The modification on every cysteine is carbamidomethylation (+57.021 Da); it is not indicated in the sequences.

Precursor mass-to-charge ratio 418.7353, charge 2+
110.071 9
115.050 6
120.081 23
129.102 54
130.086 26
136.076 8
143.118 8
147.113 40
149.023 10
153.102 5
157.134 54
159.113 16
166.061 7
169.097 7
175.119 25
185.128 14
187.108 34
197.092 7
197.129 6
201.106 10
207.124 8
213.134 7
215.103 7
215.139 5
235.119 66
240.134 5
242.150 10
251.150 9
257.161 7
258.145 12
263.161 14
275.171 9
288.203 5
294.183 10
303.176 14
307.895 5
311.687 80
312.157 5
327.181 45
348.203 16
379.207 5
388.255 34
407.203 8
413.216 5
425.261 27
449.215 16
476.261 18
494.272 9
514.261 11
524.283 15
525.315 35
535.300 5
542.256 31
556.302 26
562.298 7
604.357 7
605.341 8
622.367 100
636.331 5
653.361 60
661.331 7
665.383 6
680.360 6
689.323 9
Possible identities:
- S[Formyl]VPHLQK, probability 45%
- [Formyl]-SVPHLQK, probability 45%
Neutral mass: 835.456 Da
Identified fragments, assuming the first: 110.07 -> imm H; 129.10 -> y1-H2O; 130.09 -> y1-NH3; 147.11 -> y1; 187.11 -> a2; 197.09 -> b2-H2O; 215.10 -> b2; 257.16 -> y2-H2O; 258.15 -> y2-NH3; 263.16 -> y4 2+; 275.17 -> y2; 303.18 -> y5-NH3 2+; 311.69 -> y5 2+; 312.16 -> b3; 348.20 -> int. PHL; 379.21 -> int. HLQ; 388.26 -> y3; 449.22 -> b4; 476.26 -> int. PHLQ; 525.32 -> y4; 562.30 -> b5; 605.34 -> y5-NH3; 622.37 -> y5

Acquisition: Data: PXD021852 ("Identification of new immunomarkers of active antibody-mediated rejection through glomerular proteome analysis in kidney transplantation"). Organism: Homo sapiens. Experimental condition: material: laser-microdissected glomeruli from FFPE kidney allograft biopsy. Enzyme: trypsin. For these measurements the instrument was Orbitrap Fusion Lumos.